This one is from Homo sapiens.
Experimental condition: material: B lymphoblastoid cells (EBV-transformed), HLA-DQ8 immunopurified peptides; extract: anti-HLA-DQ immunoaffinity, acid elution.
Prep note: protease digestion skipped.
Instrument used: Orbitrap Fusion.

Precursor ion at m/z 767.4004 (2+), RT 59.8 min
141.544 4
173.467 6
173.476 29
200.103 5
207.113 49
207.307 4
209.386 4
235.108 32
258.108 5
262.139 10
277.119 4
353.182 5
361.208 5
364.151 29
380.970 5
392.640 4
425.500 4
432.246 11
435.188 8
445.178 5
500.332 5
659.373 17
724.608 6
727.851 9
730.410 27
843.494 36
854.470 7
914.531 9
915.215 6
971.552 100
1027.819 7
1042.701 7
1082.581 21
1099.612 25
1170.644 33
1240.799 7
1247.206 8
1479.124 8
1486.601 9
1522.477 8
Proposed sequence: SFEAQGALANIAVDK (0.99)
Modified residues: none
Calculated mass: 1532.7835 Da
Error: +1.8 ppm
Bond coverage: 11 of 14
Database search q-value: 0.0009
Protein: HLA class II histocompatibility antigen, DR alpha chain (HLA-DRA, P01903)
Protein's organism: Homo sapiens
What each peak is:
  200.103 int AQ
  207.113 a2
  235.108 b2
  262.139 y2
  277.119 int FE
  361.208 y3
  364.151 b3
  432.246 y4
  435.188 b4
  659.373 y6
  730.410 y7
  843.494 y8
  914.531 y9
  971.552 y10
  1082.581 y11-NH3
  1099.612 y11
  1170.644 y12